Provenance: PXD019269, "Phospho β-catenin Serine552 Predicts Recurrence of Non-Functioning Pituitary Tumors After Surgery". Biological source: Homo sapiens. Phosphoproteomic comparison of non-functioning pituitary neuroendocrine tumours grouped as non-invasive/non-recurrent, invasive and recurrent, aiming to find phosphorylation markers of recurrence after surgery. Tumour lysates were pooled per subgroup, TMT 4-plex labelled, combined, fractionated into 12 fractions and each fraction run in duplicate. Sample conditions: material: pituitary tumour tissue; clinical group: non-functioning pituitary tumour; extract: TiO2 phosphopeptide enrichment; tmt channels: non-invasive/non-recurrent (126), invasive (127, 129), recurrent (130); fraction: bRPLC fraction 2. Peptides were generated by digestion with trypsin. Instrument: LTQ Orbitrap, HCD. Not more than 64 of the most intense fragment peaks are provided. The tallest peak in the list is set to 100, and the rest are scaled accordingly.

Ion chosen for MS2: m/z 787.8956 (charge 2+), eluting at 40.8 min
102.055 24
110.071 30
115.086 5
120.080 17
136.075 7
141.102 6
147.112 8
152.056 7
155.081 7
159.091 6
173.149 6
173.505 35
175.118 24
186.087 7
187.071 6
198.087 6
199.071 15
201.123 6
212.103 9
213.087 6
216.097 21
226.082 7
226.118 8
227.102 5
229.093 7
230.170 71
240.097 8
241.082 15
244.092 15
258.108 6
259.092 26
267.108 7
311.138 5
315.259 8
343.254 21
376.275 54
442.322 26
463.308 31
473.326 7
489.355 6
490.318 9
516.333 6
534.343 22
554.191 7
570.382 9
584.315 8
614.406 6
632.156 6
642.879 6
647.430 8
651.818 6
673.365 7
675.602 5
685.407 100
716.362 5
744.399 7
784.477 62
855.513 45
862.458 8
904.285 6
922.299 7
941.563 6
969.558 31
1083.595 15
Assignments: 343.25 = b1 +[TMT6plex]-L, 442.32 = b2 +V, 570.38 = b3 +Q, 685.41 = b4 +D, 784.48 = b5 +V, 855.51 = b6 +A, 969.56 = b7 +N, 1083.60 = b8 +N, 259.09 = y2-18, 315.26 = a1, 941.56 = a7, 102.06 = immonium E, 230.17 = tag ion
Possible identities: {"[TMT6plex]-LVQDVANNTNEE": 0.99}
Elemental formula: C62[13C]4H108N17[15N]O26
Precursor error: -1.3 ppm
Intensity explained: 45%
Bond coverage: 8 of 11
Protein match: 60 kDa heat shock protein, mitochondrial (HSPD1, P10809)
Protein positions: 97-108
Protein's organism: Homo sapiens
Precursor neutral mass: 1573.777 Da
Cleavage: one end was not made by the enzyme
Residues whose order the peaks leave open: T9-E12